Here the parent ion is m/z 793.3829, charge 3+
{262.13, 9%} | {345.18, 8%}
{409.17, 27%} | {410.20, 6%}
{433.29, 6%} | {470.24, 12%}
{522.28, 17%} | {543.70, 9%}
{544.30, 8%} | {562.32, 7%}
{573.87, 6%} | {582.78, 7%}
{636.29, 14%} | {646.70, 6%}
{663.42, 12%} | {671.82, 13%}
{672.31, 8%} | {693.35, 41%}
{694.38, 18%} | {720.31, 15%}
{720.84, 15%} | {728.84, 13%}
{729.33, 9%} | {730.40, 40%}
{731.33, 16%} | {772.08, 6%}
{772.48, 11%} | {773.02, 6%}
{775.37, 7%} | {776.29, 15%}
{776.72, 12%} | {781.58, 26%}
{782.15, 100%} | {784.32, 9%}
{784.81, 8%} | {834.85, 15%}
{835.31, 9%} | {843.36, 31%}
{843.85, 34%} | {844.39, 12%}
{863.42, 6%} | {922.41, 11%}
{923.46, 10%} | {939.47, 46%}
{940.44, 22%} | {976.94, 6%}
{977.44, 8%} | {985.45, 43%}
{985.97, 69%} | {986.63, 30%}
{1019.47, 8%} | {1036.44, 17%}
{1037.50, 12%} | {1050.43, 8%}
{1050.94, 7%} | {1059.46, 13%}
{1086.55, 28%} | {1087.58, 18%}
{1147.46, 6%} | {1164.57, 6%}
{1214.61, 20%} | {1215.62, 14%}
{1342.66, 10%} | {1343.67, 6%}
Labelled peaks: y2 262.13, y3 409.17, y3 iso1 410.20, b1 433.29, b5(2+) 470.24, y4 522.28, b2-H2O 544.30, b2 562.32, y10-H2O(2+) 573.87, y10(2+) 582.78, y5 636.29, y11(2+) 646.70, b3 663.42, b8(2+) 671.82, y6 693.35, y6 iso1 694.38, b9(2+) 728.84, b4-NH3 775.37, y7-H2O 776.29, b11(2+) 843.85, y8 922.41, b5 939.47, b5 iso1 940.44, b14(2+) 985.97, y9-NH3 1019.47, y9 1036.44, y9 iso1 1037.50, b15(2+) 1059.46, b6 1086.55, b6 iso1 1087.58, y10-NH3 1147.46, y10 1164.57, b7 1214.61, b7 iso1 1215.62, b8 1342.66, b8 iso1 1343.67
Possible peptides: {"[TMTpro]-QETEFFQQNQTGNIM[Oxidation]SR": "almost certain"}
Chemical formula: C94[13C]7H157N27[15N]2O35S | Calculated monoisotopic mass: 2377.1293 Da | Bonds covered: 13 of 16 | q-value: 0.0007 | Source protein: Antigen peptide transporter 1 (TAP1, Q03518) | Position in protein: 271-287 | Measured neutral mass: 2377.127 Da | Residues the ladder does not order: E4-F5, Q10-T11, S16-R17

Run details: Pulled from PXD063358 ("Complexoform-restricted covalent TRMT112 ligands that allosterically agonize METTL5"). Derived from Homo sapiens. Chemical proteomic (activity-based protein profiling) study of bicyclopyrrolidine acrylamide stereoprobes to find proteins they engage stereoselectively in human cancer cells, leading to a TRMT112 ligand that acts only in the METTL5 complex. These runs are fractions of one TMT multiplex from protein-directed ABPP in Ramos cells pretreated with non-alkyne competitors or DMSO and then with stereomatched alkyne probes. Sample details: strain: Ramos; material: cells; extract: streptavidin enrichment of probe-labelled proteins (protein-directed ABPP); method: TMT multiplex, MS3, Orbitrap; multiplexed conditions: DMSO or competitors FWG-1A, FWG-1B, FWG-2A, FWG-2B (50 µM, 3 h) followed by alkyne probes FWG-3A, FWG-3B, FWG-4A, FWG-4B (10 µM, 1 h); fraction: 06. Protease used: trypsin. Fragmentation type: CID. The fragment scans are low resolution (about ±0.5 m/z).